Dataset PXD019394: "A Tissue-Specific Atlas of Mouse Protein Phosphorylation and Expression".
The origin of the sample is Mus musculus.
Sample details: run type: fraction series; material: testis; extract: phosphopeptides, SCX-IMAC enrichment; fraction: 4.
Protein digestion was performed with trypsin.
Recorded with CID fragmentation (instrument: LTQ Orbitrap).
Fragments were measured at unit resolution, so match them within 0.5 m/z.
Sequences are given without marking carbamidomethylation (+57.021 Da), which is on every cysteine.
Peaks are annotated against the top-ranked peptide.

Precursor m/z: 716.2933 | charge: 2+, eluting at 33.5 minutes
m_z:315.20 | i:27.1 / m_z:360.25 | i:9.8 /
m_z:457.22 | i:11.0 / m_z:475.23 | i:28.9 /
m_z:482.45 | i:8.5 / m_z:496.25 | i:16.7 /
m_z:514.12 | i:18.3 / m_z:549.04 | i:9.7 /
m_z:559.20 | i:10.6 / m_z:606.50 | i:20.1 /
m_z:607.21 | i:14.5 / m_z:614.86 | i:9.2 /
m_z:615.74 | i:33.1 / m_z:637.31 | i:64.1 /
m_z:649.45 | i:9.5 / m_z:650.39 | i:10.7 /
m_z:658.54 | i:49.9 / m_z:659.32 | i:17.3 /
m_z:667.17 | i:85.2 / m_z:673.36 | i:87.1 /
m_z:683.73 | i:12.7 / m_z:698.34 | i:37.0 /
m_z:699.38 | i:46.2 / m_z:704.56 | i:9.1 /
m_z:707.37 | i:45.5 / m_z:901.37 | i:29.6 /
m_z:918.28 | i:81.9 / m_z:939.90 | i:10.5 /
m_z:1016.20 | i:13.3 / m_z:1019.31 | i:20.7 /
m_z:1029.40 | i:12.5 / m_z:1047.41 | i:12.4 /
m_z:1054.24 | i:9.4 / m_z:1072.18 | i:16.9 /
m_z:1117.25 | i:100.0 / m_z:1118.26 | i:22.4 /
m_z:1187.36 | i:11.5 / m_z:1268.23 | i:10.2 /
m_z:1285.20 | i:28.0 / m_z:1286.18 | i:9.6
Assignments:
360.25  y(3) +NVK
475.23  y(4) +D
606.50  y(5) +M
901.37  y(7) +S[Phospho]Q
1016.20  y(8) +D
1117.25  y(9) +T
559.20  y(9)(2+)
615.74  y(10)(2+) +I
315.20  b(3) +NSI
698.34  b(6) +TDS[Phospho]
1072.18  b(9) +QMD
457.22  y(4)-H2O
918.28  y(8)-H3PO4
1019.31  y(9)-H3PO4
650.39  y(11)-H2O(2+)
514.12  b(5)-NH3
1054.24  b(9)-H2O
1187.36  b(11)-H3PO4
667.17  precursor-H3PO4(2+)
707.37  precursor-H2O(2+)
1118.26  y(9) iso1
Potential peptides:
#1 NSITDS[Phospho]QMDNVK (confidence 99%)
Modified residues: phosphorylation on S6; Error: -2.0 ppm; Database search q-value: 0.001; Protein match: BRCA1-A complex subunit Abraxas 1 (Abraxas1, Q8BPZ8); Residues: 43-54; Species: Mus musculus; Neutral mass: 1430.572 Da; Order taken from the database: N1-S2, N10-K12